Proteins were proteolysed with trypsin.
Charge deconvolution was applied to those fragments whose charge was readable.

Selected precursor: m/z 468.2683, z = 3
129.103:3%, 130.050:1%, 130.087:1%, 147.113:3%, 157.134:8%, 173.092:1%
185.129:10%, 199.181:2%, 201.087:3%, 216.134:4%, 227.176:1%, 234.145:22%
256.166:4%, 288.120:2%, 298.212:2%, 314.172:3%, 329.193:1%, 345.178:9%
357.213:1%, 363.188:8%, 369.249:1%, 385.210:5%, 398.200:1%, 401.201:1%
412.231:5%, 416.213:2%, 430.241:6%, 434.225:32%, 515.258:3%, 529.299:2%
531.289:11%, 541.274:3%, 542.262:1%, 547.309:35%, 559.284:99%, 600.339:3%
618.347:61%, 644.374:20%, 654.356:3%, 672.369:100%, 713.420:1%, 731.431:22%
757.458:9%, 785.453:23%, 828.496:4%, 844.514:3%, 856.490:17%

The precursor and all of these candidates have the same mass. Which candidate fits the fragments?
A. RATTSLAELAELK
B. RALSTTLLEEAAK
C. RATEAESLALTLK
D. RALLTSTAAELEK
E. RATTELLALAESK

Select E (RATTELLALAESK). Series b and y, matched ions: 3 for A, 2 for B, 2 for C, 1 for D and 14 for E.

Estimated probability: 99%
Peak labels:
y1-18	129.103
y1-17	130.087
y1	147.113
internal LA-28	157.134
y3-18^2	173.092
internal LA	185.129
internal LL-28	199.181
internal AE	201.087
y2-18	216.134
internal LL	227.176
y2	234.145
internal ALA	256.166
internal AES	288.120
internal LLA	298.212
internal LAE	314.172
b3	329.193
y3-18	345.178
y7-18^2	357.213
y3	363.188
internal LALA	369.249
internal ALAE	385.210
internal LAES	401.201
b4-18	412.231
y4-18	416.213
b4	430.241
y4	434.225
y5-18	529.299
a5	531.289
b5-18	541.274
b5-17	542.262
y5	547.309
b5	559.284
y6-18	600.339
y6	618.347
a6	644.374
b6-18	654.356
b6	672.369
y7-18	713.420
y7	731.431
a7	757.458
b7	785.453
a8	828.496
y8	844.514
b8	856.490